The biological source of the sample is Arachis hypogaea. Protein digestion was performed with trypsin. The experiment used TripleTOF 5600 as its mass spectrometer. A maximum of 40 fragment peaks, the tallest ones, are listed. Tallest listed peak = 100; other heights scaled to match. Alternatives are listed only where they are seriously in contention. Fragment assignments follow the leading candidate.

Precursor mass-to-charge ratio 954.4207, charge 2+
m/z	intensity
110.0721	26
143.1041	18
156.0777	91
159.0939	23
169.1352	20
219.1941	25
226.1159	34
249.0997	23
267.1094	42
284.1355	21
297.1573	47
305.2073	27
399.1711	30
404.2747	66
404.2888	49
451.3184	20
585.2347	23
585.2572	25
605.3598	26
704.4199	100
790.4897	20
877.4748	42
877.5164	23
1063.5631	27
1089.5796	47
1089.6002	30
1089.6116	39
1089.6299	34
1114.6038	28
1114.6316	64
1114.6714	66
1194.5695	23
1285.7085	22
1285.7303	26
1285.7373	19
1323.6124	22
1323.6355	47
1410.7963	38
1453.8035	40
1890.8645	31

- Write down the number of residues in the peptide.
  Length: 13 residues.

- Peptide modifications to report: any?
  Yes. Modification list: an iTRAQ 8-plex tag on the N-terminus.

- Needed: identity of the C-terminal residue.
  Histidine (H).

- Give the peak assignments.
  y1 = 156.0777 | b1 = 404.2747 | b9 = 1323.6355 | y2-NH3 = 267.1094 | b6 = 877.4748 | y3 = 399.1711 | b7 = 1063.5631 | imm H = 110.0721 | b8 = 1194.5695 | y4 = 585.2347 | imm W = 159.0939 | y2 = 284.1355

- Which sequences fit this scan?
  [iTRAQ8plex]-VGSQSNWMEWDQH
ID confidence: 99%

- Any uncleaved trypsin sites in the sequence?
  None present.

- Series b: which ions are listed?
  b1, b6, b7, b8 and b9.

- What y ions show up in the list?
  y1, y2, y3 and y4.